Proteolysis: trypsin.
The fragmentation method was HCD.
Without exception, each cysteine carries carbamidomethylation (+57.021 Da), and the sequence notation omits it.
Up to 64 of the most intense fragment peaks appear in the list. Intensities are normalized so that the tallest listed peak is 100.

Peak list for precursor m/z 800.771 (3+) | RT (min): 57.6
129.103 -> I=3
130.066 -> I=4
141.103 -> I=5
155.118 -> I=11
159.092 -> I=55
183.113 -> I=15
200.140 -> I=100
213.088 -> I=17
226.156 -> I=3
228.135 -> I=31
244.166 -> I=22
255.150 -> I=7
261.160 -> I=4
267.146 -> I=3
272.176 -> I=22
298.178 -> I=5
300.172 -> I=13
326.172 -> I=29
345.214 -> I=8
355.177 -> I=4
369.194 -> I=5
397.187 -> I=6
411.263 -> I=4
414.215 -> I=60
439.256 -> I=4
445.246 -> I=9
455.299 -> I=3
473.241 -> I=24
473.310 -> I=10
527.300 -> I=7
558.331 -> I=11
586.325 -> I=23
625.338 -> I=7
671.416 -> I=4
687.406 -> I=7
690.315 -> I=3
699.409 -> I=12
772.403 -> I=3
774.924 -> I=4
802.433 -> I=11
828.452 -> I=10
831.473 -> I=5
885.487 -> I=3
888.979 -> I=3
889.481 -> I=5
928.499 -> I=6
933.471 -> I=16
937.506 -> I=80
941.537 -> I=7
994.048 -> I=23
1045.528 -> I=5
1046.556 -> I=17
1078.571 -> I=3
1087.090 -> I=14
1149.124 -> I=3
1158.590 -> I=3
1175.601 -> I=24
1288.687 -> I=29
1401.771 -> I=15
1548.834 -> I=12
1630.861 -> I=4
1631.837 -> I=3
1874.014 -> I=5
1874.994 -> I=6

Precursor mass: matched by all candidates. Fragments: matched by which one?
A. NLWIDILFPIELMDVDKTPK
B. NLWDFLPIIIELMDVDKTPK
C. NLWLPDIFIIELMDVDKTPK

C, namely NLWLPDIFIIELMDVDKTPK. b and y ions matched: 16 for A, 14 for B and 21 for C.

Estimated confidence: very strong, 99%
What each peak is: y1-H2O 129.10; immonium W 159.09; a2 200.14; internal-PD 213.09; y2-H2O 226.16; b2 228.14; y2 244.17; internal-IF 261.16; internal-LW-CO 272.18; internal-LW 300.17; internal-LPD 326.17; y3 345.21; b3-NH3 397.19; b3 414.22; internal-LPDI 439.26; y4-H2O 455.30; internal-PDIF 473.24; y4 473.31; b4 527.30; internal-PDIFI 586.33; y6 687.41; internal-PDIFII 699.41; y13 2+ 774.92; y7 802.43; y14 2+ 831.47; y15 2+ 888.98; y15 2+ 13C 889.48; y16-H2O 2+ 928.50; y8 933.47; y16 2+ 937.51; y17 2+ 994.05; y9 1046.56; y18-NH3 2+ 1078.57; y18 2+ 1087.09; y10 1175.60; y11 1288.69; y12 1401.77; y13 1548.83; y16 1874.01